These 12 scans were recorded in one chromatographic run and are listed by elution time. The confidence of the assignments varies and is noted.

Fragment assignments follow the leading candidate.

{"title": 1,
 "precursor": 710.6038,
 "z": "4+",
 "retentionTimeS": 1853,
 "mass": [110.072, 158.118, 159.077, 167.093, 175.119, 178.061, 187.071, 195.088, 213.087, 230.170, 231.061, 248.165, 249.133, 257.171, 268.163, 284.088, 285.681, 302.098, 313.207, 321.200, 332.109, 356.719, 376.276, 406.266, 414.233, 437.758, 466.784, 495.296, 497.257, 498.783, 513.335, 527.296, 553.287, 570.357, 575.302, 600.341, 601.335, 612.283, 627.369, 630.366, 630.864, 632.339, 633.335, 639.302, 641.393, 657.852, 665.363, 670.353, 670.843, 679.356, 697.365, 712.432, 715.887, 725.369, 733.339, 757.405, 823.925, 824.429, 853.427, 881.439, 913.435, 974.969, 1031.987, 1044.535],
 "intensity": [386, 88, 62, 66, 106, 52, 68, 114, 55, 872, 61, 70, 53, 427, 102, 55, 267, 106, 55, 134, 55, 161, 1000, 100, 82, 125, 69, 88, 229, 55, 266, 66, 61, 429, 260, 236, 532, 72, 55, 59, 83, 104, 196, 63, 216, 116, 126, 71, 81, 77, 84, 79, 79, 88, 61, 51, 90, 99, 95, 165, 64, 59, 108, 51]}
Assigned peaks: [(376.28, "y1"), (230.17, "tag ion"), (570.36, "y3"), (257.17, "y2^2"), (110.07, "imm(H)"), (285.68, "y3^2"), (513.34, "y2"), (575.30, "b3-64"), (641.39, "y4"), (633.34, "b7^2"), (356.72, "y5^2"), (321.20, "y4^2"), (195.09, "internal GH"), (302.10, "internal DDA"), (697.37, "b8^2"), (414.23, "y6^2"), (712.43, "y5"), (187.07, "internal DA"), (167.09, "internal GH-28"), (527.30, "b5^2"), (913.44, "b12^2"), (639.30, "b3"), (159.08, "internal DA-28"), (231.06, "internal DD"), (498.78, "b4^2"), (213.09, "internal PD"), (332.11, "internal TDD"), (627.37, "internal DK(tmt)GP")]
Peptide call: (tmt)-M(ox)FDK(tmt)GPDQTTDDADDAAGHK(tmt) picked at isotope +1
Probability: 0.99
Explained intensity: 60% | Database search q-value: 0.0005

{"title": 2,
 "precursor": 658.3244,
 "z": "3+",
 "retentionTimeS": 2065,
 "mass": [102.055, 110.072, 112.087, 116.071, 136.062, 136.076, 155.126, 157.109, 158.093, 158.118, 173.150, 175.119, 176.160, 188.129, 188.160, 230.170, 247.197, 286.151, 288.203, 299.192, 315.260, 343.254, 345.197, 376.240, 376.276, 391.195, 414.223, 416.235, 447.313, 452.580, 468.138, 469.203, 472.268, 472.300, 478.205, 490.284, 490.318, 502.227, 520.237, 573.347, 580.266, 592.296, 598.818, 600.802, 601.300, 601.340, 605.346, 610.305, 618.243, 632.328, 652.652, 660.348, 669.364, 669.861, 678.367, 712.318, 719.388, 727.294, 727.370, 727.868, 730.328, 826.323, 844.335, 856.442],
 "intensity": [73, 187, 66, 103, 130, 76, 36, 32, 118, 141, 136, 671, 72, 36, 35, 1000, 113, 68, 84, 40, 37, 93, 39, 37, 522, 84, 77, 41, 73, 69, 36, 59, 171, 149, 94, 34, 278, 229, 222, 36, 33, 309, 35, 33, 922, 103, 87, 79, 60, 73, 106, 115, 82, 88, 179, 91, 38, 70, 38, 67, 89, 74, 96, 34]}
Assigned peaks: [(230.17, "tag ion"), (175.12, "y1"), (502.23, "y4-18"), (520.24, "y4"), (472.30, "b2"), (158.09, "y1-17"), (652.65, "parent-17^3"), (601.34, "b3"), (343.25, "b1"), (669.86, "b8^2"), (391.20, "y3"), (102.06, "imm(E)"), (286.15, "y2-18"), (727.87, "b9^2 M+1"), (112.09, "imm(R-17)"), (618.24, "y5-17"), (727.37, "b9^2"), (315.26, "a1"), (573.35, "a3"), (598.82, "b6^2"), (157.11, "y1-18")]
Peptide call: (tmt)-LEEAEK(tmt)AADESER + a calcium ion in place of two protons (+37.947 Da) (site open)
Probability: 0.90

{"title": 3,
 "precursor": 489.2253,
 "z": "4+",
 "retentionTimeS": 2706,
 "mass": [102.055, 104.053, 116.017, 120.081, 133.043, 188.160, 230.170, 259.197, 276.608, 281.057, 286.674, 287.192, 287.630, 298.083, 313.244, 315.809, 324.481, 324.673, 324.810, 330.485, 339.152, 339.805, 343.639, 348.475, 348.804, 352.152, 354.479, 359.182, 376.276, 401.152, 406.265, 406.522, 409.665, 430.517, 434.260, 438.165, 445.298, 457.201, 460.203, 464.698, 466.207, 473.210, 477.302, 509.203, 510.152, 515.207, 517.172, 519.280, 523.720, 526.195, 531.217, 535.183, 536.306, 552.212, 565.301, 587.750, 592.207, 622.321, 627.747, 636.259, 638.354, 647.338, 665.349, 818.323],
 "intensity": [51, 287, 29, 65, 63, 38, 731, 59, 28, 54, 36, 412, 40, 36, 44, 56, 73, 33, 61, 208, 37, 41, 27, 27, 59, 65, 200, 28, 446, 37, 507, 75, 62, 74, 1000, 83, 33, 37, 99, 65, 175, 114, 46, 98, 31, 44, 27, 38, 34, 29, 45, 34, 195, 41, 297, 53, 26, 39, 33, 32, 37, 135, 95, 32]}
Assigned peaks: [(434.26, "b2"), (230.17, "tag ion"), (406.27, "a2"), (376.28, "y1"), (287.19, "b1"), (565.30, "b3"), (104.05, "imm(M)"), (536.31, "y2"), (466.21, "y5^2"), (120.08, "imm(F)"), (352.15, "y3^2"), (133.04, "imm(C(cam))"), (409.67, "y4^2"), (259.20, "a1"), (587.75, "y8^2"), (515.21, "y6-17^2"), (519.28, "y2-17"), (401.15, "y4-17^2"), (457.20, "y5-18^2"), (523.72, "y6^2"), (636.26, "y9-17^2"), (818.32, "y4"), (343.64, "y3-17^2")]
Peptide call: (tmt)-GFMTNGADIDEC(cam)K(tmt) + a calcium ion in place of two protons (+37.947 Da) (site open)
Probability: 0.90

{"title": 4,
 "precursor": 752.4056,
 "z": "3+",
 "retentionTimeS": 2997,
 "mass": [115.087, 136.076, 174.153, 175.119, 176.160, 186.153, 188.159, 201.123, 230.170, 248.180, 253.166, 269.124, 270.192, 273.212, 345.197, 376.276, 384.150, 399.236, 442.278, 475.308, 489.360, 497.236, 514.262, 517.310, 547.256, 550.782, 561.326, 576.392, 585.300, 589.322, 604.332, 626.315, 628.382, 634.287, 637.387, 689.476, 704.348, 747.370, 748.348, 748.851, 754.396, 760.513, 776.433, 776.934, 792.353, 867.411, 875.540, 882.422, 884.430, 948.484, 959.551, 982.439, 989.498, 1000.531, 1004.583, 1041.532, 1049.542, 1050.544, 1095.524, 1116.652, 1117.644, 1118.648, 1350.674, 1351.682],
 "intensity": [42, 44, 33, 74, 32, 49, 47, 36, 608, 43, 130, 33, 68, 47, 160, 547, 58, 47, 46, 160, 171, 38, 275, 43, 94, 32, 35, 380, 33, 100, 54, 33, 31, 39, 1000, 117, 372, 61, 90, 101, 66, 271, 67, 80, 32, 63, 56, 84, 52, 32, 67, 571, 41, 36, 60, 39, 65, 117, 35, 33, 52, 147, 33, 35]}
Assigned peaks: [(637.39, "y9^2"), (230.17, "tag ion"), (982.44, "b5"), (376.28, "y1"), (576.39, "y3"), (704.35, "b3"), (514.26, "internal DLRE"), (760.51, "y5"), (489.36, "y2"), (689.48, "y4"), (748.85, "b9^2 M+1"), (589.32, "b2"), (748.35, "b9^2"), (776.93, "y11^2 M+1"), (270.19, "internal LR"), (776.43, "y11^2"), (867.41, "b4"), (1004.58, "y7"), (875.54, "y6"), (399.24, "internal LRE"), (136.08, "imm(Y)"), (201.12, "internal IS"), (1095.52, "b6"), (561.33, "a2"), (626.32, "b7^2"), (628.38, "y9-18^2")]
Peptide call: (tmt)-MK(succ)DYDLREDAISIK(tmt)
Probability: 0.90
Explained intensity: 70% | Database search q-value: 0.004

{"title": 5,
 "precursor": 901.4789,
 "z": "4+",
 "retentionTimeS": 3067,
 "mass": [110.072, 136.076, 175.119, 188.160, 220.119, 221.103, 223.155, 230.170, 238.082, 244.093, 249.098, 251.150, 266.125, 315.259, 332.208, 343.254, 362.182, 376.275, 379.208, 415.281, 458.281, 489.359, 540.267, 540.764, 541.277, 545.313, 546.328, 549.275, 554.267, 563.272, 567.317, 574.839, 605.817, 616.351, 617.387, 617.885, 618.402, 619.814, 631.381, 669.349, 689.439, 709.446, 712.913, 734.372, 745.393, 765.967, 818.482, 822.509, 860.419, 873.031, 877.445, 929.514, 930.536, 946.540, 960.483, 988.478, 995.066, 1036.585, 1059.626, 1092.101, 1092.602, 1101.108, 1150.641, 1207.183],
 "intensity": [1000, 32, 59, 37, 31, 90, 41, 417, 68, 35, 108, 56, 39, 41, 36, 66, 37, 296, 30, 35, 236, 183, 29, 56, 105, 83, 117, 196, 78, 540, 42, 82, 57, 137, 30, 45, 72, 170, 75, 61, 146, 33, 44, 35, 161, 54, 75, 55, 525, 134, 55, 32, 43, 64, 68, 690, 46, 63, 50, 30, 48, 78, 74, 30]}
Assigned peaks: [(110.07, "imm(H)"), (988.48, "b7"), (563.27, "b8^2"), (860.42, "b6"), (230.17, "tag ion"), (376.28, "y1"), (458.28, "b2"), (489.36, "y2"), (619.81, "b9^2"), (745.39, "b5"), (689.44, "y4"), (616.35, "b4"), (873.03, "y11^2"), (545.31, "b3"), (554.27, "b8-18^2"), (818.48, "y5"), (618.40, "y3"), (960.48, "a7"), (343.25, "b1"), (946.54, "y6"), (669.35, "b10^2"), (251.15, "internal HL"), (822.51, "y10^2"), (765.97, "y9^2"), (1059.63, "y7"), (995.07, "y13^2"), (223.16, "internal HL-28"), (315.26, "a1"), (266.13, "internal QH"), (244.09, "internal DQ"), (929.51, "y6-17"), (379.21, "internal QHL")]
Peptide call: (tmt)-LDSAEDQHLVEM(ox)EDTLNK(tmt)LQEAEIK(tmt) picked at isotope +1
Probability: 0.99
Explained intensity: 75% | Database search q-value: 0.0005

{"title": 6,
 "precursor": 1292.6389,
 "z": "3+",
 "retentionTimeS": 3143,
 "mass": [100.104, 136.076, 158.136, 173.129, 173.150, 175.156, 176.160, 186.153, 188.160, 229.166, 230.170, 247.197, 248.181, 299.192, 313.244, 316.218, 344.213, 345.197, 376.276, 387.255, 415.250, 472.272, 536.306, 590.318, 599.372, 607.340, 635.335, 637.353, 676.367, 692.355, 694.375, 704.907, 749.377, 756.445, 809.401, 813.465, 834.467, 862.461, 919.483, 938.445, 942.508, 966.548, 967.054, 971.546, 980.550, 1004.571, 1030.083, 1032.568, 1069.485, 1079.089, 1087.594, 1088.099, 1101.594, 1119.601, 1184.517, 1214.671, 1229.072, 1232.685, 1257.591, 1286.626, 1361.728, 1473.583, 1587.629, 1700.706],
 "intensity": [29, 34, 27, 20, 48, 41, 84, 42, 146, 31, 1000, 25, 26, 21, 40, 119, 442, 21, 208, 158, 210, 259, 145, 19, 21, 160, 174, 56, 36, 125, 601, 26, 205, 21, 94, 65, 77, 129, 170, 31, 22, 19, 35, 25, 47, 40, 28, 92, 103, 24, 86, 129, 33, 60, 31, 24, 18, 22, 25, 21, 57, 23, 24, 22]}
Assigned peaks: [(230.17, "tag ion"), (694.38, "y4"), (344.21, "b1"), (472.27, "b3"), (415.25, "b2"), (376.28, "y1"), (749.38, "b6"), (635.34, "b4"), (919.48, "b8"), (607.34, "a4"), (387.26, "a2"), (536.31, "y2"), (862.46, "b7"), (1088.10, "b18^2 M+1"), (692.36, "b5"), (316.22, "a1"), (1069.49, "y7"), (809.40, "y5"), (1032.57, "b9"), (1087.59, "b18^2"), (834.47, "a7"), (1119.60, "b10"), (1361.73, "b12"), (637.35, "y3"), (980.55, "b16^2"), (1004.57, "a9"), (676.37, "y4-18"), (136.08, "imm(Y)"), (1101.59, "b10-18"), (938.45, "y6"), (1184.52, "y8"), (1030.08, "b17^2"), (971.55, "b16-18^2"), (1587.63, "y11"), (1079.09, "b18-17^2"), (1214.67, "b11-18"), (1473.58, "y10"), (1700.71, "y12"), (1232.69, "b11"), (599.37, "internal GPSK(tmt)"), (756.45, "internal PSK(tmt)VD")]
Peptide call: (tmt)-NAGYGGLGLSIEGPSK(tmt)VDINC(cam)EDMEDGTC(cam)K(tmt) picked at isotope +2
Probability: 0.98
Explained intensity: 86% | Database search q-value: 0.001

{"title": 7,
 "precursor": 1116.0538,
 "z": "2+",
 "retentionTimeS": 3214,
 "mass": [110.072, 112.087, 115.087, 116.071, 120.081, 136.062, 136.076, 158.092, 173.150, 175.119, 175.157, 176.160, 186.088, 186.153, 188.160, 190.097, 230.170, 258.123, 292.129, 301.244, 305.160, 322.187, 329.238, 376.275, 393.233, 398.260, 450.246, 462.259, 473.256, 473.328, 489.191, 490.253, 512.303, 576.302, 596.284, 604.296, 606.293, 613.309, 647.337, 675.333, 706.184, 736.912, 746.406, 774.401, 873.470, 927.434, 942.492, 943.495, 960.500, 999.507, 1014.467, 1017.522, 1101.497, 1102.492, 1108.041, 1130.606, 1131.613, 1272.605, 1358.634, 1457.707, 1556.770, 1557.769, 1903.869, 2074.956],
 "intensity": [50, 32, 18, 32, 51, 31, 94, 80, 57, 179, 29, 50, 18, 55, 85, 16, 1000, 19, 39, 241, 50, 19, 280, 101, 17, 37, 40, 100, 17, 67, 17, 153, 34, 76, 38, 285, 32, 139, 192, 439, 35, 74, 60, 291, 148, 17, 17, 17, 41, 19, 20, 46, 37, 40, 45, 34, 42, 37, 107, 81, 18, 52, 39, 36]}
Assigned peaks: [(230.17, "tag ion"), (675.33, "b4"), (774.40, "b5"), (604.30, "b3"), (329.24, "b1"), (301.24, "a1"), (647.34, "a4"), (175.12, "y1"), (873.47, "b6"), (613.31, "y4"), (1358.63, "y12"), (136.08, "imm(Y)"), (1457.71, "y13"), (158.09, "y1-17"), (576.30, "a3"), (746.41, "a5"), (120.08, "imm(F)"), (305.16, "y2-17"), (1017.52, "b8"), (1131.61, "b9 M+1"), (960.50, "b7"), (1102.49, "y9 M+1"), (450.25, "y3"), (292.13, "internal YQ"), (596.28, "y4-17"), (1101.50, "y9"), (1130.61, "b9"), (112.09, "imm(R-17)"), (1014.47, "y8"), (999.51, "b8-18"), (322.19, "y2"), (186.09, "internal GQ"), (1556.77, "y14"), (943.50, "b7-18 M+1"), (927.43, "y7"), (942.49, "b7-18")]
Peptide call: (tmt)-VC(cam)N(deam)AVVSGLSSGQEYQFR
Probability: 0.98
Explained intensity: 76% | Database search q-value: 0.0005

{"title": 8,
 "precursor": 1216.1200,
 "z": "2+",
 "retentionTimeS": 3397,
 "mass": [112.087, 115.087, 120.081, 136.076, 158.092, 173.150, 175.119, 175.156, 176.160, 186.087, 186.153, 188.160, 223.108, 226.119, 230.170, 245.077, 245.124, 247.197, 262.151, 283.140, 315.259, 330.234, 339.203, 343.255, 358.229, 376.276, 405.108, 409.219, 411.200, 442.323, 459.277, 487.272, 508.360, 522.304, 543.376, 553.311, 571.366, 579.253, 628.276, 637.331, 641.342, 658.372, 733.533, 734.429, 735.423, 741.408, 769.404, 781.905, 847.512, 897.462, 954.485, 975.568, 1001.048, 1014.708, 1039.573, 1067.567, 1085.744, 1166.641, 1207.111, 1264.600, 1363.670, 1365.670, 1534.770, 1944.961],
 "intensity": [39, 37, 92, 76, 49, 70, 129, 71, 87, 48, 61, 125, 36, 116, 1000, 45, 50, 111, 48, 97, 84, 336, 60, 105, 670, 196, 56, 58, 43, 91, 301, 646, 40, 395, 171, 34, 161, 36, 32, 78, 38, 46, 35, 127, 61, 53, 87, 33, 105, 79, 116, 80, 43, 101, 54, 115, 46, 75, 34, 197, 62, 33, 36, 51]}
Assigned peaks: [(230.17, "tag ion"), (358.23, "b1"), (487.27, "b2"), (522.30, "y4"), (330.23, "a1"), (459.28, "a2"), (1264.60, "y10"), (175.12, "y1"), (954.49, "b7"), (226.12, "internal PQ"), (1067.57, "b8"), (283.14, "internal PGQ"), (120.08, "imm(F)"), (769.40, "b5"), (897.46, "b6"), (637.33, "y5"), (1166.64, "b9"), (1363.67, "y11"), (339.20, "internal PQL"), (409.22, "y3"), (405.11, "internal C(cam)ED"), (1039.57, "a8"), (741.41, "a5"), (245.12, "y2-17"), (158.09, "y1-17"), (186.09, "internal GQ"), (262.15, "y2"), (245.08, "internal ED"), (411.20, "internal PGQQ"), (112.09, "imm(R-17)"), (641.34, "b4"), (1207.11, "parent-17^2"), (628.28, "internal PQLC(cam)E")]
Peptide call: (tmt)-QEPGQQGIVPQLC(cam)EDLFSR picked at isotope +1
Probability: 0.99
Explained intensity: 69% | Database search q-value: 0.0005

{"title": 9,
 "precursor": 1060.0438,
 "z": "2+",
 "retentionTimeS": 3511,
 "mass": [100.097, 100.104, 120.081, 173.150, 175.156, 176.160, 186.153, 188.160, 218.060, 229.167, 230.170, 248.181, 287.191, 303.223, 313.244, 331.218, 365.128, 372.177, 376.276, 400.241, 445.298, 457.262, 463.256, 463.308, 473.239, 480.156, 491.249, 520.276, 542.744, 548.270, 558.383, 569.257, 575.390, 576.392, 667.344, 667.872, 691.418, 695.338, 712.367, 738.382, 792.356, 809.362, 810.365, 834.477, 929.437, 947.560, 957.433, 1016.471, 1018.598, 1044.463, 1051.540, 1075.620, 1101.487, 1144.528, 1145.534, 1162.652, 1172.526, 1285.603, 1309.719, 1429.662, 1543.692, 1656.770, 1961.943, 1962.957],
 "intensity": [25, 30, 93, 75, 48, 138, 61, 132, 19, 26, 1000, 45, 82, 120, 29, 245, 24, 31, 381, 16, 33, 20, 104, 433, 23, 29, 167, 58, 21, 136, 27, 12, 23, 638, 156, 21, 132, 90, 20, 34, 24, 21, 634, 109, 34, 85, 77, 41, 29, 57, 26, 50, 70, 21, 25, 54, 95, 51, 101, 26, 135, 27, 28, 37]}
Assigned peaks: [(230.17, "tag ion"), (576.39, "y3"), (810.37, "b5"), (463.31, "y2"), (376.28, "y1"), (331.22, "b1"), (491.25, "b2"), (667.34, "a4"), (548.27, "b3"), (1543.69, "b12"), (691.42, "y4"), (303.22, "a1"), (834.48, "y5"), (463.26, "a2"), (1309.72, "y10"), (1172.53, "b9"), (120.08, "imm(F)"), (695.34, "b4"), (947.56, "y6"), (957.43, "b6"), (1101.49, "b8"), (520.28, "a3"), (1044.46, "b7"), (1162.65, "y9"), (1285.60, "b10"), (1075.62, "y8"), (1016.47, "a7"), (929.44, "a6"), (445.30, "y2-18"), (372.18, "internal LE(me)D"), (480.16, "internal C(cam)GFD"), (1018.60, "y7"), (558.38, "y3-18"), (1656.77, "b13"), (1145.53, "a9 M+1"), (792.36, "b5-18"), (365.13, "internal C(cam)GF"), (473.24, "b2-18"), (1144.53, "a9"), (218.06, "internal C(cam)G")]
Peptide call: (tmt)-TC(cam)GFDFSGALE(me)DISK(tmt)
Probability: 0.90
Explained intensity: 85% | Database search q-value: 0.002

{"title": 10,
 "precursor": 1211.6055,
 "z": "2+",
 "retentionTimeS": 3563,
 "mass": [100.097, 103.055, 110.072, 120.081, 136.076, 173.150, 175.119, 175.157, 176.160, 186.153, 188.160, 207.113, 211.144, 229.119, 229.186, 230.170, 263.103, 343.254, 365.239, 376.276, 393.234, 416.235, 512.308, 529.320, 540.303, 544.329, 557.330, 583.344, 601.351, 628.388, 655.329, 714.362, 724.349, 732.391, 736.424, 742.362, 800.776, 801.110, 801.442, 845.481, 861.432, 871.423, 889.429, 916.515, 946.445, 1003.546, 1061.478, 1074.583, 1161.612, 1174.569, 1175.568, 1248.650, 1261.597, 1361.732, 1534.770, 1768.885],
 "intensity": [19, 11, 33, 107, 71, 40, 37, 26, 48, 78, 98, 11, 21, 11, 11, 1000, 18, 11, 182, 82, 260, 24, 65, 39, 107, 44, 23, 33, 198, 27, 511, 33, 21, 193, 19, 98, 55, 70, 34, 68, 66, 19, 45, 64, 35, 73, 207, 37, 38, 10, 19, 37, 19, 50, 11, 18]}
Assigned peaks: [(230.17, "tag ion"), (655.33, "b3"), (393.23, "b1"), (1061.48, "b7"), (601.35, "y4"), (732.39, "y5"), (365.24, "a1"), (540.30, "b2"), (120.08, "imm(F)"), (742.36, "b4"), (376.28, "y1"), (1003.55, "y8"), (136.08, "imm(Y)"), (845.48, "y6"), (861.43, "a5"), (512.31, "a2"), (916.52, "y7"), (1361.73, "y12"), (889.43, "b5"), (544.33, "y3"), (1161.61, "y10"), (1074.58, "y9"), (1248.65, "y11"), (946.45, "b6"), (583.34, "y4-18"), (714.36, "a4"), (724.35, "b4-18"), (871.42, "b5-18"), (1261.60, "b9"), (263.10, "internal FD"), (229.12, "internal DL"), (1174.57, "b8")]
Peptide call: (tmt)-YFDSFGDLSSASAIMGN(-nh3)AK(tmt)
Probability: 0.75
Lower-ranked matches: another sequence or form, 0.25

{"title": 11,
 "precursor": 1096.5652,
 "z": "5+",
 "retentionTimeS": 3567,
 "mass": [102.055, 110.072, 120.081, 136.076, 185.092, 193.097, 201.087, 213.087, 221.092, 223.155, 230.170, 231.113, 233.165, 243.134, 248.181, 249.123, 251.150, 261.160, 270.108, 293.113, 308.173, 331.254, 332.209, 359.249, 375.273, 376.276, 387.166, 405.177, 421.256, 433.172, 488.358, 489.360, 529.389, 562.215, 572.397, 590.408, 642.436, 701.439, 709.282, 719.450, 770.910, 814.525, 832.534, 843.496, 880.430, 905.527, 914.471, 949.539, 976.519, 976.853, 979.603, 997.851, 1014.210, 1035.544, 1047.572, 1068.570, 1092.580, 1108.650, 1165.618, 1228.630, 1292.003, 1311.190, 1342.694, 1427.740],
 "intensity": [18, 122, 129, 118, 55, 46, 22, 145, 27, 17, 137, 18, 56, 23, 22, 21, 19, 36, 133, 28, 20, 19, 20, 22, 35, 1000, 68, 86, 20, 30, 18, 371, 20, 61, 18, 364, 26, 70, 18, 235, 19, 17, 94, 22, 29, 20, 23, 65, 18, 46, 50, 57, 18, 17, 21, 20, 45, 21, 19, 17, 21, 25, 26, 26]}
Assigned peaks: [(376.28, "y1"), (489.36, "y2"), (590.41, "y3"), (719.45, "y4"), (213.09, "internal DP"), (230.17, "tag ion"), (270.11, "internal PDG"), (120.08, "imm(F)"), (110.07, "imm(H)"), (136.08, "imm(Y)"), (832.53, "y5"), (701.44, "y4-18"), (562.22, "internal PDGYE"), (997.85, "b19^3"), (233.17, "internal FL-28"), (185.09, "internal DP-28"), (979.60, "y6"), (193.10, "internal GY-28"), (261.16, "internal FL"), (433.17, "internal PDGY"), (293.11, "internal YE"), (221.09, "internal GY"), (1342.69, "b16^2"), (1427.74, "b18^2"), (642.44, "b5^2"), (914.47, "b17^3"), (243.13, "internal LE"), (201.09, "internal AE"), (359.25, "y1-17"), (1108.65, "y7"), (421.26, "internal GIHI"), (905.53, "b9^2"), (529.39, "b3^2"), (1068.57, "b21^3"), (308.17, "internal GIH"), (251.15, "internal IH"), (770.91, "y11^2"), (102.06, "imm(E)"), (572.40, "y3-18"), (709.28, "internal PDGYEF"), (223.16, "internal IH-28"), (1228.63, "b14^2"), (814.53, "y5-18"), (1035.54, "b20^3")]
Peptide call: (tmt)-K(tmt)LK(tmt)PESM(ox)YETWEDDLDGIHIVAFAEEADPDGYEFLETLK(tmt) picked at isotope +2
Probability: 0.85
Lower-ranked matches: (tmt)-K(tmt)LK(tmt)PESMYETW(ox)EDDLDGIHIVAFAEEADPDGYEFLETLK(tmt) picked at isotope +2, 0.05
Too few site-determining ions to place the modification firmly.
Explained intensity: 86% | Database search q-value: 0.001

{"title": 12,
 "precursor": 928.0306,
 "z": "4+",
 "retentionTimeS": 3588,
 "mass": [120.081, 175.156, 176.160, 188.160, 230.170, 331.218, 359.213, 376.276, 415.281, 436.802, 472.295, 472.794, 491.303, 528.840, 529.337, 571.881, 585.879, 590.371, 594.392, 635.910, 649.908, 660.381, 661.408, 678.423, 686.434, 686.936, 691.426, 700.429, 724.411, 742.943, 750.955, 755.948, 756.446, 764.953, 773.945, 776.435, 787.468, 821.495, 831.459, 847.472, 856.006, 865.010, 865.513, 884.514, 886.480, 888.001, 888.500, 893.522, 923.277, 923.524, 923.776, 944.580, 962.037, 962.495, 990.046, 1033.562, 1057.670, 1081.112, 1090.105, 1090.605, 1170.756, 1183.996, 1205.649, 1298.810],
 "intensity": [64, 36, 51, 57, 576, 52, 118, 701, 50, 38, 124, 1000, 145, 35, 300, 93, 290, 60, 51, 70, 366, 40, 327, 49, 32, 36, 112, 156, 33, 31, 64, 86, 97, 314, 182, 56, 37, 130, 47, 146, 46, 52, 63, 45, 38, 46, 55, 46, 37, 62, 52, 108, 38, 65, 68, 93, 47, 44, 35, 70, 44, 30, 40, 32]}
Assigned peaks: [(472.79, "b4^2"), (376.28, "y1"), (230.17, "tag ion"), (649.91, "b7^2"), (661.41, "y4"), (764.95, "b9^2"), (529.34, "b5^2"), (585.88, "b6^2"), (773.95, "y10^2"), (700.43, "b8^2"), (847.47, "y6"), (491.30, "y2"), (821.50, "b10^2"), (472.30, "b2"), (359.21, "b1"), (691.43, "b8-18^2"), (944.58, "b4"), (756.45, "b9-17^2"), (1033.56, "y15^2"), (755.95, "b9-18^2"), (1090.61, "y16^2 M+1"), (990.05, "y14^2"), (962.50, "y7"), (120.08, "imm(F)"), (865.51, "b11^2 M+1"), (923.52, "parent-17^4 M+1"), (590.37, "y3"), (776.44, "y5"), (888.50, "y12^2 M+1"), (923.78, "parent-17^4 M+2"), (865.01, "b11^2"), (331.22, "a1"), (415.28, "b3^2"), (831.46, "y11^2"), (1057.67, "b5"), (888.00, "y12^2"), (856.01, "b11-18^2"), (893.52, "b12^2"), (884.51, "b12-18^2"), (1081.11, "b15^2"), (1170.76, "b6"), (660.38, "y8^2"), (923.28, "parent-17^4"), (1090.11, "y16^2"), (724.41, "y9^2"), (1298.81, "b7")]
Peptide call: (tmt)-ELK(tmt)DLLQTELSGFLDVQK(tmt)DADAVDK(tmt) picked at isotope +2
Probability: 0.99
Explained intensity: 89% | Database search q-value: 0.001

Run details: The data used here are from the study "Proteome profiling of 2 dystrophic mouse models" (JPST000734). Organism: Mus musculus. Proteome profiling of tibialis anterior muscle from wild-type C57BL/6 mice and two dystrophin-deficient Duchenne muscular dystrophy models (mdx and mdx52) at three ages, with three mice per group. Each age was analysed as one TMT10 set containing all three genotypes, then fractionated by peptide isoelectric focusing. Conditions of this sample: strain: C57BL/6 background; material: tibialis anterior muscle; health: mixed: healthy and Duchenne muscular dystrophy models; time: 16 weeks of age; multiplexed genotypes: wild type, mdx, mdx52 (3 mice each); fraction: IEF fraction 23. The digesting enzyme was trypsin. Mass spectrometer: Q Exactive. Fragmentation method: HCD.